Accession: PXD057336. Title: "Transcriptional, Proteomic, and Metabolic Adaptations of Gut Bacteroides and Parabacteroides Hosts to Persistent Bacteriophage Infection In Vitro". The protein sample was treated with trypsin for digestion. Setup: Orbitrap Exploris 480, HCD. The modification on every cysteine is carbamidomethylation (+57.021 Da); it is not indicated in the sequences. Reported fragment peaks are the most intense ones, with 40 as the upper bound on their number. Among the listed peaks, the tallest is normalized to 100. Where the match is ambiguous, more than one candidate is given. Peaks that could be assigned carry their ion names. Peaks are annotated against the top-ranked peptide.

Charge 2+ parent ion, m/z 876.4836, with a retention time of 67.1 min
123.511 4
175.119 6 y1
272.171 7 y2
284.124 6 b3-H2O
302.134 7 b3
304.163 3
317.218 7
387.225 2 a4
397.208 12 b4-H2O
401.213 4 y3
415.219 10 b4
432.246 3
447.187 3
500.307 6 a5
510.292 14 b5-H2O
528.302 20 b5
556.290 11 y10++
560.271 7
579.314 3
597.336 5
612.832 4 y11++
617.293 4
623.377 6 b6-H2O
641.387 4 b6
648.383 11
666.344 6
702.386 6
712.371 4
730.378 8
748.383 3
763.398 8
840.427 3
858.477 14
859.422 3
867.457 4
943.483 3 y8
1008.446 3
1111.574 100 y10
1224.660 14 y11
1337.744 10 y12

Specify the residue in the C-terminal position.
R = arginine.

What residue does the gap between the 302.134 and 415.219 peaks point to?
The residue matching the gap of 113.085 is leucine or isoleucine (L/I), residue mass 113.084.

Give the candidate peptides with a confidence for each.
EATILIPAGEIKDEPR
Probability correct: 99%

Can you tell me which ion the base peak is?
For m/z 1111.574, the assignment is y10: the last 10 residues (PAGEIKDEPR), charge 1+.

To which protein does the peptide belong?
beta-N-acetylhexosaminidase (DWZ32_01570, A0AB37MFR0, Bacteroides intestinalis), residues 146 to 161 (shared; other genes: 3).

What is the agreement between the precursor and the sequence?
The theoretical m/z is 876.4805, which gives an error of +3.5 ppm.